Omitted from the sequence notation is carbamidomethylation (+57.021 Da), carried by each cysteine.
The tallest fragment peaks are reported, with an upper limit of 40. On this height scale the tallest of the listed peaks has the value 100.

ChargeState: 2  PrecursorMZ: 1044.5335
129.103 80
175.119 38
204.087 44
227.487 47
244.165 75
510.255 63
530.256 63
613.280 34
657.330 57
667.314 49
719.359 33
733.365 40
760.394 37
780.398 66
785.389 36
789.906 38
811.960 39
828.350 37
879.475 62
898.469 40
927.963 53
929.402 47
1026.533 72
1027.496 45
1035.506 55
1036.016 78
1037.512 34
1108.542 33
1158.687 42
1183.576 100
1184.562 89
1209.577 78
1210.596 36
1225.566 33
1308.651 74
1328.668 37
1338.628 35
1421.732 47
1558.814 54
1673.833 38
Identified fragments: y4 = 510.26 | y6 +HL = 760.39 | y8 +YN = 1037.51 | y9 +A = 1108.54 | y10 +T = 1209.58 | y11 +V = 1308.65 | y12 +L = 1421.73 | y13 +H = 1558.81 | y14 +D = 1673.83 | b5 = 530.26 | b6 +H = 667.31 | b7 +L = 780.40 | b8 +V = 879.48 | b12 = 1328.67 | b13^2 +H = 733.37 | b14^2 +L = 789.91 | b16^2 +FE = 927.96 | y1-H2O = 129.10 | precursor-H2O^2 = 1035.51 | precursor-NH3^2 = 1036.02
Putative peptide: TANKDHLVTAYNHLFESK
Match probability: 99%
Chemical formula: C93H142N26O29; Precursor mass error: +4.2 ppm; Cleavages seen: 11 of 17; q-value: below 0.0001; Organism: Bos taurus

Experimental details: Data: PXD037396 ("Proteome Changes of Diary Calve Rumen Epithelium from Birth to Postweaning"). Origin (species): Bos taurus. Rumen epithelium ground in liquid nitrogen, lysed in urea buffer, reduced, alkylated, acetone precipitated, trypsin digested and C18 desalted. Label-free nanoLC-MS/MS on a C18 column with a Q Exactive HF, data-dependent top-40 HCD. Experimental condition: strain: Holstein; material: rumen epithelium. Protein digestion was performed with trypsin. Instrument used: Q Exactive HF. Fragmentation used: HCD.